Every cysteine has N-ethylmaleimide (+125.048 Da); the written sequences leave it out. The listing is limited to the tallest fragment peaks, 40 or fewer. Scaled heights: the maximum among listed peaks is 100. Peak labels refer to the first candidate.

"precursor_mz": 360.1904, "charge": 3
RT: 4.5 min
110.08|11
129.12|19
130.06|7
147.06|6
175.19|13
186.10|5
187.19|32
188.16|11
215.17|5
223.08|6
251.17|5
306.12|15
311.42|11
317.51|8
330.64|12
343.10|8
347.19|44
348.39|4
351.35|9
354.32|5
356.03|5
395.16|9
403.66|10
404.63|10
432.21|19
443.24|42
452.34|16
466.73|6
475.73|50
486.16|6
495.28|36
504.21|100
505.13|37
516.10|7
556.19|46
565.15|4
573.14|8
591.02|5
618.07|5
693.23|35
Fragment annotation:
ion	m/z
y9²⁺	504.21
y8²⁺	475.73
y4	556.19
y5²⁺	347.19
y3	443.24
y5	693.23
b2	129.12
y7²⁺	432.21
y2	306.12
y1	175.19
Imm-H	110.08
y6²⁺	403.66
y8-H2O²⁺	466.73
precursor-H2O³⁺	354.32
Candidate sequences:
1. AGSGLHIHMR [almost certain]
Modifications: none
Monoisotopic mass: 1077.5502 Da
Intensity explained: 60%
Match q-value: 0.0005

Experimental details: Digestion was done with trypsin. The spectra come from Orbitrap Fusion Lumos, and fragmentation was by HCD. Fragment m/z values are accurate only to about 0.5.